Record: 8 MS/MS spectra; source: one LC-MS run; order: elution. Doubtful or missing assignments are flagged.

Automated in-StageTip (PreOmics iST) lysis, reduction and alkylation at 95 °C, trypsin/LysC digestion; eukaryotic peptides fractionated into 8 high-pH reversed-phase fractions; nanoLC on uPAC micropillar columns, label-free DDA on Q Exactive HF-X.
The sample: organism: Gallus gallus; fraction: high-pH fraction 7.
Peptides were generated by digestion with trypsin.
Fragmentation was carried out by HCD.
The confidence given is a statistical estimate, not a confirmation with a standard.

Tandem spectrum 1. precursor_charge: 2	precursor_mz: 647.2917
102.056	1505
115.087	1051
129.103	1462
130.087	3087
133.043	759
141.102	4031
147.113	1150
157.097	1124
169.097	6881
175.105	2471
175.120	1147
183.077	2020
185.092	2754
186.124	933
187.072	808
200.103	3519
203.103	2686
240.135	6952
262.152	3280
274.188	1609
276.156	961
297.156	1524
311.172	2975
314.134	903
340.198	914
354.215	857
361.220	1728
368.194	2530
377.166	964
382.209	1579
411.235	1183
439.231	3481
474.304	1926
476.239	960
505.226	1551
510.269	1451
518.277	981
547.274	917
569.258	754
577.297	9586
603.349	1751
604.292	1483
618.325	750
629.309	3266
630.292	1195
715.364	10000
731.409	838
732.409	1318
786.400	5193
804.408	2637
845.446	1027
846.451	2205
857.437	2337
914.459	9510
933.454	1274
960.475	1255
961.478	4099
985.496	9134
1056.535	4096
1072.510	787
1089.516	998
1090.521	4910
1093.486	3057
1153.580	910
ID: AQC[Carbamidomethyl]ESIVQDDK as its M+1 isotope 0.99
Molecular formula: C51H85N15O22S
Calculated mass: 1291.5714 Da
Stretches of unproven order: A1-Q2, S5-I6
Annotated peaks: 147.113 y_1 | 377.166 y_3 | 505.226 y_4 | 604.292 y_5 | 804.408 y_7 | 933.454 y_8 | 1093.486 y_9 | 200.103 b_2 | 129.103 y_1-H2O | 130.087 y_1-NH3 | 786.400 y_7-H2O | 183.077 b_2-NH3 | 102.056 imm(E) | 133.043 imm(C(cam))

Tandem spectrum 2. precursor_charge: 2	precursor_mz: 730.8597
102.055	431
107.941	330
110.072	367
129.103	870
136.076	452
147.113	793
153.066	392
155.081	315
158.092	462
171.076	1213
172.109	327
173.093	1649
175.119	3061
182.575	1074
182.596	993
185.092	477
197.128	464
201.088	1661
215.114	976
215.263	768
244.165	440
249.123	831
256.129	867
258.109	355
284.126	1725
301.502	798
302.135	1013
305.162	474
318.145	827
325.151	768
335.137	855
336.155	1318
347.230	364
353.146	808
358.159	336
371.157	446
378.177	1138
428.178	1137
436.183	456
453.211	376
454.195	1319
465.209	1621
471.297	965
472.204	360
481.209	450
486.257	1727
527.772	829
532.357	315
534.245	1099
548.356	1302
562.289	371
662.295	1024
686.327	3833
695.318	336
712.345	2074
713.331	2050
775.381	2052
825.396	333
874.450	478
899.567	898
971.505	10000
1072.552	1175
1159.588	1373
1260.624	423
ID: EATSTPVLQE[Methyl]EDK 0.30 or EATSTPVLQEE[Methyl]DK 0.30 or EATSTPVLQEED[Methyl]K 0.25
Localization is not certain.
Source protein: Protein disulfide-isomerase A3 (PDIA3, Q8JG64)
Annotated peaks (first sequence): 147.113 y_1 | 534.245 y_4 | 662.295 y_5 | 775.381 y_6 | 874.450 y_7 | 971.505 y_8 | 486.257 y_8(2+) | 1072.552 y_9 | 1159.588 y_10 | 1260.624 y_11 | 201.088 b_2 | 302.135 b_3 | 686.327 b_7 | 129.103 y_1-H2O | 527.772 y_9-H2O(2+) | 284.126 b_3-H2O | 371.157 b_4-H2O | 472.204 b_5-H2O | 102.055 a_1 | 173.093 a_2 | 197.128 int(PV)

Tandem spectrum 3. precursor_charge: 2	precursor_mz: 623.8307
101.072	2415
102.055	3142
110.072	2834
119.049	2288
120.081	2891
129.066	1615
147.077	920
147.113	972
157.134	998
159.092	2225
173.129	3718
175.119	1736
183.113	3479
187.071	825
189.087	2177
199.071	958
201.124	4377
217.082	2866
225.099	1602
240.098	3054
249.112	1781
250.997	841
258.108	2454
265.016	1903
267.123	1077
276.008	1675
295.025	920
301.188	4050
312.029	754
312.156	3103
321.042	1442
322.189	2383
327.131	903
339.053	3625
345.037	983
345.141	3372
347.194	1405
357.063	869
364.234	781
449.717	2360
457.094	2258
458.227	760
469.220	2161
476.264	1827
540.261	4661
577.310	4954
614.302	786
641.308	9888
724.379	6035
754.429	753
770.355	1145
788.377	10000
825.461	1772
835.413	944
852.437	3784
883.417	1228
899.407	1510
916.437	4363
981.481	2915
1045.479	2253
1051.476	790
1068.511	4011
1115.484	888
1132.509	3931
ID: unassigned

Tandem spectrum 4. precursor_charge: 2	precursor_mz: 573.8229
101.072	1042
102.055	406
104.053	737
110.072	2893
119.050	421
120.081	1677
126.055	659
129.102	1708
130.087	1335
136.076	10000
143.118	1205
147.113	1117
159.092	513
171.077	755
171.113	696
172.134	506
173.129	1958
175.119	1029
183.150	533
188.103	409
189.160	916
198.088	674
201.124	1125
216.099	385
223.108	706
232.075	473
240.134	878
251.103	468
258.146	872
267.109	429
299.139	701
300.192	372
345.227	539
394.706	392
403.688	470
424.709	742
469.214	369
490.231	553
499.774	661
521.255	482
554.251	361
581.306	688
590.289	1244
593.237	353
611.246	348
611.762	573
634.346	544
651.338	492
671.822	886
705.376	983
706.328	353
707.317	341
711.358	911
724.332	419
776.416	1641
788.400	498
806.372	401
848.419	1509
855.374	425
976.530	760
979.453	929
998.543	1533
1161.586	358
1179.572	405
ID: AVSVVGLSGTEK 0.80 or anything else 0.20
Annotated peaks: 147.113 y_1 | 521.255 y_5 | 634.346 y_6 | 976.530 y_10 | 171.113 b_2 | 258.146 b_3 | 129.102 y_1-H2O | 130.087 y_1-NH3 | 240.134 b_3-H2O | 143.118 a_2 | 102.055 imm(E)

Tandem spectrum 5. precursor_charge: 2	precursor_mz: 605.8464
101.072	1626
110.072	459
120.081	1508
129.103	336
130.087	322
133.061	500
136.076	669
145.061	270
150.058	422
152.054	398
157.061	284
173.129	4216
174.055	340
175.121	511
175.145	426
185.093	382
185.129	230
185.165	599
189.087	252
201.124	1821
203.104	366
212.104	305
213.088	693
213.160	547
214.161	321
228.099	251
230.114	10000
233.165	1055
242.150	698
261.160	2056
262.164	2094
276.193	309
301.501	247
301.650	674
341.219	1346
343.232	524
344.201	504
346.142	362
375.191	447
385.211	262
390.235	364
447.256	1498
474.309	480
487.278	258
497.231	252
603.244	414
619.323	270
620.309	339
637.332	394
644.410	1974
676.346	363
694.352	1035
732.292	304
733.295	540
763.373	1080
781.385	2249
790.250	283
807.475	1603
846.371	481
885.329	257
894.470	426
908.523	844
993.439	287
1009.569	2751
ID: TVTTYGISVLR as its M+1 isotope 0.99
Molecular formula: C54H92N14O17
Calculated mass: 1208.6765 Da
Source protein: Telomeric repeat-binding factor 2 (TERF2, Q9PU53)
Stretches of unproven order: T1-V2, G6-I7, S8-L10
Annotated peaks: 175.121 y_1 | 474.309 y_4 | 644.410 y_6 | 807.475 y_7 | 908.523 y_8 | 1009.569 y_9 | 201.124 b_2 | 385.211 b_4-H2O | 173.129 a_2 | 136.076 imm(Y)

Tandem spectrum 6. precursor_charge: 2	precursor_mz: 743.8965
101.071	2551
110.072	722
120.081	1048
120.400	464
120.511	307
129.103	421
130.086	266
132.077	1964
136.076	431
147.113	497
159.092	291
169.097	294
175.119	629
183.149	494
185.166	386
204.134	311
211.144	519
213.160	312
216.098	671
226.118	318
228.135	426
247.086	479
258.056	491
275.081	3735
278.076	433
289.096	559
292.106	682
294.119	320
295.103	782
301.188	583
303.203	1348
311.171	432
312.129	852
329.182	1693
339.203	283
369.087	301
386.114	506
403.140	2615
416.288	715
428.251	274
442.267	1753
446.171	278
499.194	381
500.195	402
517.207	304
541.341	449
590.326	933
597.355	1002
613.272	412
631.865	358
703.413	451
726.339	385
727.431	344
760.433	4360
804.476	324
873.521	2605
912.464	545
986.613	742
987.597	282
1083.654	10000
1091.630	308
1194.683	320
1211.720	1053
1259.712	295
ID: NC[Carbamidomethyl]QPIIGLSNITR as its M+1 isotope 0.99
Molecular formula: C62H108N20O20S
Calculated mass: 1484.7769 Da
Source protein: Small ribosomal subunit protein uS7m (MRPS7, Q5ZMU0)
Stretches of unproven order: N1-C2, S9-T12
Annotated peaks: 175.119 y_1 | 590.326 y_5 | 703.413 y_6 | 760.433 y_7 | 873.521 y_8 | 986.613 y_9 | 1083.654 y_10 | 1211.720 y_11 | 275.081 b_2 | 403.140 b_3 | 500.195 b_4 | 613.272 b_5 | 428.251 y_8-H2O(2+) | 1194.683 y_11-NH3 | 597.355 y_11-H2O(2+) | 258.056 b_2-NH3 | 386.114 b_3-NH3 | 247.086 a_2 | 183.149 int(PI-CO) | 211.144 int(PI) | 226.118 int(QP) | 228.135 int(NI) | 289.096 int(C[Carbamidomethyl]Q) | 311.171 int(NIT-H2O) | 329.182 int(NIT) | 339.203 int(QPI) | 101.071 imm(Q)

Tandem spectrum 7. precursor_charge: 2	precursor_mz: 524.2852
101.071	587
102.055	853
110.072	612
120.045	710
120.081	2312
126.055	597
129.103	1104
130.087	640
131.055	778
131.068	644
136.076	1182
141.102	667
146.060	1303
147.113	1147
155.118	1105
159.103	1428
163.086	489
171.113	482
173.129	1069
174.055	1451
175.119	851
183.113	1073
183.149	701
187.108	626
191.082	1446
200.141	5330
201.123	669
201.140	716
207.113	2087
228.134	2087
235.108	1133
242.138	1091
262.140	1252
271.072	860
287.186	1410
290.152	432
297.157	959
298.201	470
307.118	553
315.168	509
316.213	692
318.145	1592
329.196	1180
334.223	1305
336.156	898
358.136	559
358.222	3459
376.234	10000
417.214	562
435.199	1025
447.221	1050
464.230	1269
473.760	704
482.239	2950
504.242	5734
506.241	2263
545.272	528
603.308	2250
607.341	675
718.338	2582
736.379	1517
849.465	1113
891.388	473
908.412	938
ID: TPLEFWVR 0.90
Molecular formula: C51H74N12O12
Calculated mass: 1046.5549 Da
Source protein: Methyltransferase type 11 domain-containing protein (LOC424014, A0A8V0YKG3)
Stretches of unproven order: F5-V7
Annotated peaks: 175.119 y_1 | 607.341 y_4 | 736.379 y_5 | 849.465 y_6 | 473.760 y_7(2+) | 171.113 a_2 | 102.055 imm(E) | 120.081 imm(F)

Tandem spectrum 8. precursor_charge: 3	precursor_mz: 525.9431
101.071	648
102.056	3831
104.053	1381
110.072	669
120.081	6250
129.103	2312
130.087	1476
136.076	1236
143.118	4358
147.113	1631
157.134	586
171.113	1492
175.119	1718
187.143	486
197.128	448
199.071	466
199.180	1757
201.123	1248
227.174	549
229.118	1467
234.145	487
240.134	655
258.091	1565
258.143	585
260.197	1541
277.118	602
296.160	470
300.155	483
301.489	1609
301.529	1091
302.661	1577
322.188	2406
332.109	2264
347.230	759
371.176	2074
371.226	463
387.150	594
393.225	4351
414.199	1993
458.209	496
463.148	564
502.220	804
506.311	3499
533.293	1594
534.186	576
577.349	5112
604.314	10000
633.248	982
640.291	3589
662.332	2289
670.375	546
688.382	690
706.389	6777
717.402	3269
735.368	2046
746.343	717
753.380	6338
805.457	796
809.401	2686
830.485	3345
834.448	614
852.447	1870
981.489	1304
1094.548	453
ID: AVDTDMIILPC[Carbamidomethyl]LSK 0.99
Molecular formula: C68H118N16O22S2
Calculated mass: 1574.8048 Da
Source protein: Zinc finger ZZ-type and EF-hand domain containing 1 (ZZEF1, A0A8V1AB20)
Stretches of unproven order: A1-V2, D3-D5, M6-I7, P10-C11
Annotated peaks: 147.113 y_1 | 234.145 y_2 | 347.230 y_3 | 604.314 y_5 | 302.661 y_5(2+) | 717.402 y_6 | 830.485 y_7 | 171.113 b_2 | 502.220 b_5 | 746.343 b_7 | 129.103 y_1-H2O | 130.087 y_1-NH3 | 143.118 a_2 | 258.143 a_3 | 332.109 int(DTD) | 371.176 int(LPC[Carbamidomethyl]) | 458.209 int(PC[Carbamidomethyl]LS) | 463.148 int(DTDM) | 104.053 imm(M)